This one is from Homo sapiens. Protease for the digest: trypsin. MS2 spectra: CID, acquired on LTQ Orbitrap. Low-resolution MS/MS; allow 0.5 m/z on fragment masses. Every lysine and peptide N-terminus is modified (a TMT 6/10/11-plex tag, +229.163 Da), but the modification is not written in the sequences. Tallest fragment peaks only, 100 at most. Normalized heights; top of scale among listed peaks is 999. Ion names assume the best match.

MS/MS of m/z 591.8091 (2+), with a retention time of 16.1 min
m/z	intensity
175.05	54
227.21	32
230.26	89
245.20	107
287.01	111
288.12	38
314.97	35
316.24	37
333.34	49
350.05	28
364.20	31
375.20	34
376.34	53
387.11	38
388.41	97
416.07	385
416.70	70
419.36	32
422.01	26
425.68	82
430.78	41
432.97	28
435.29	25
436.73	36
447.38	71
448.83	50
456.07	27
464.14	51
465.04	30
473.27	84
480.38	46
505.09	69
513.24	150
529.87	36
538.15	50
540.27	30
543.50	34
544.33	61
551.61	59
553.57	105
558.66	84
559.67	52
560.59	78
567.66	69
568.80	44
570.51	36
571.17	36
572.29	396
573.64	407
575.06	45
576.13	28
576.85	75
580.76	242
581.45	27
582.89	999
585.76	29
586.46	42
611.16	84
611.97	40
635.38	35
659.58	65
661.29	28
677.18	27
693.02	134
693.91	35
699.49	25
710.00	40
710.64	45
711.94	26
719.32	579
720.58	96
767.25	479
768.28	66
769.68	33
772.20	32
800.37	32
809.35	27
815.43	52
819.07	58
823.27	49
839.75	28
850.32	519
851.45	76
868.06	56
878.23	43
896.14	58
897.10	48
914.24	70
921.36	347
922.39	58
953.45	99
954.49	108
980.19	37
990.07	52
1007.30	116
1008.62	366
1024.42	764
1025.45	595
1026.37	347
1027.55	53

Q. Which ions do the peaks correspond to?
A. 175.05 (y1+); 464.14 (y4+); 611.16 (y5+); 767.25 (y7+); 287.01 (b1+); 416.07 (b2+); 473.27 (b3+); 572.29 (b4+); 719.32 (b5+); 850.32 (b6+); 921.36 (b7+); 582.89 (parent-H2O++); 611.97 (y5+ isotope); 768.28 (y7+ isotope); 851.45 (b6+ isotope); 922.39 (b7+ isotope)

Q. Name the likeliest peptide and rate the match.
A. GEGVFMASR (99%)

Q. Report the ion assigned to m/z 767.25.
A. mz=767.25; ion=y7+; description=the last 7 residues (GVFMASR), charge 1+

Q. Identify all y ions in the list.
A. y1, y4, y5 and y7.